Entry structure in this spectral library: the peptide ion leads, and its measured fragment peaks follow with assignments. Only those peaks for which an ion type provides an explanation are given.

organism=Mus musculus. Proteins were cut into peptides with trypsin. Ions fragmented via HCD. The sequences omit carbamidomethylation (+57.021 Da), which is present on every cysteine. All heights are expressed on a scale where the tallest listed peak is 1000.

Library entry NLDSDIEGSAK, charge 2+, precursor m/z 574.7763
200.139; I=804 = a2
228.134; I=216 = b2
362.202; I=289 = y4
491.247; I=205 = y5
604.331; I=226 = y6
806.393; I=318 = y8
921.412; I=1000 = y9
Estimated confidence: very strong

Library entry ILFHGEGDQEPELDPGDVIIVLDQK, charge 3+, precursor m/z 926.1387
199.109; I=131 = EP-CO internal
227.103; I=398 = EP internal
227.175; I=52 = b2
257.160; I=68 = y2-H2O
258.144; I=145 = y2-NH3
270.109; I=281 = DPG internal
275.172; I=145 = y2
340.188; I=116 = b6-H2O++
369.178; I=275 = PGDV internal
385.135; I=64 = DPGD internal
390.198; I=162 = y3
455.215; I=548 = PELD internal
482.260; I=215 = PGDVI internal
484.204; I=78 = QEPE internal
503.284; I=257 = y4
511.303; I=94 = b4
568.327; I=56 = b5
595.347; I=159 = PGDVII internal
598.853; I=165 = y11++
602.353; I=341 = y5
697.365; I=109 = b6
715.436; I=344 = y6
828.521; I=320 = y7
869.419; I=286 = b8
997.480; I=312 = b9
1042.615; I=65 = y9
1098.527; I=124 = a10
1099.654; I=100 = y10
1108.508; I=56 = b10-H2O
1109.509; I=72 = b10-NH3
1126.518; I=1000 = b10
1196.689; I=700 = y11
1311.721; I=198 = y12
1352.615; I=173 = b12
1580.745; I=137 = b14
Estimated confidence: very strong